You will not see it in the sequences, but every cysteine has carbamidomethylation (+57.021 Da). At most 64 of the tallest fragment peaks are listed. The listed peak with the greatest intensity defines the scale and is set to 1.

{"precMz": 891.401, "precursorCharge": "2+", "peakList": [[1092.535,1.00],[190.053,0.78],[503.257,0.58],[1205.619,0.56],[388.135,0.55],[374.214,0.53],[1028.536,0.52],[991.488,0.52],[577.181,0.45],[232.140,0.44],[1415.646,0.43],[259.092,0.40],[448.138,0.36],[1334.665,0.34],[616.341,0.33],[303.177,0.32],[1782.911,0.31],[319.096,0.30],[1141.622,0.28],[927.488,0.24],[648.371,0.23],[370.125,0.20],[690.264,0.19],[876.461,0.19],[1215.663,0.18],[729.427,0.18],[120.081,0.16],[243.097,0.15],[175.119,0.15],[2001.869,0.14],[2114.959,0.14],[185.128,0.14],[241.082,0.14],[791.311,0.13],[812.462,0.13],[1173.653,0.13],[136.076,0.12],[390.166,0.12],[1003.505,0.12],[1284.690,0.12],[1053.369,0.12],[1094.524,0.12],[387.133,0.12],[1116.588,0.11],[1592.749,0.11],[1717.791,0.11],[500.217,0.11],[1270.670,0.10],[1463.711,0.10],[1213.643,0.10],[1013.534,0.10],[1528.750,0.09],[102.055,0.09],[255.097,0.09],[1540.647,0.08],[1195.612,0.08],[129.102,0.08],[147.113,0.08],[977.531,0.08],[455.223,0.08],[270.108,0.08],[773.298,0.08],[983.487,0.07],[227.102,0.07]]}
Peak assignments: 175.119 y1 +R, 232.140 y2 +G, 303.177 y3 +A, 374.214 y4 +A, 503.257 y5 +E, 616.341 y6 +L, 729.427 y7 +L, 876.461 y8 +M(ox), 991.488 y9 +D, 1092.535 y10 +T, 1205.619 y11 +L, 1334.665 y12 +E, 1463.711 y13 +E, 1592.749 y14 +E, 190.053 b1 +(ac)-M(ox), 319.096 b2 +E, 448.138 b3 +E, 577.181 b4 +E, 690.264 b5 +L, 791.311 b6 +T, 1053.369 b8 +DM(ox), 812.462 y8-CH4SO, 927.488 y9-CH4SO, 1028.536 y10-CH4SO, 1141.622 y11-CH4SO, 1270.670 y12-CH4SO, 1528.750 y14-CH4SO, 255.097 b2-CH4SO, 773.298 b6-H2O, 241.082 int EE-H2O, 259.092 int EE, 370.125 int EEE-H2O, 388.135 int EEE, 102.055 imm(E)
Best candidate: (ac)-M(ox)EEELTDM(ox)LLEAAGR
Match confidence: 0.99
Mods: acetylation on the N-terminus, oxidation on M1 and oxidation on M8
Theoretical neutral mass: 1780.7859 Da
Intensity explained: 73%

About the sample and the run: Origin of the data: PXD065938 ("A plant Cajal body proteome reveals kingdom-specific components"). The sample derives from Nicotiana benthamiana. Conditions of this sample: material: leaf nuclear fractions and isolated Cajal bodies; extract: fluorescence-activated sorted nuclei and particles, crosslink reversed; method: label-free, Orbitrap Exploris 480, top20 HCD; pooled peak list. Peptides were produced with trypsin as the protease. Where isotope peaks gave a fragment's charge, it was converted to its singly charged m/z.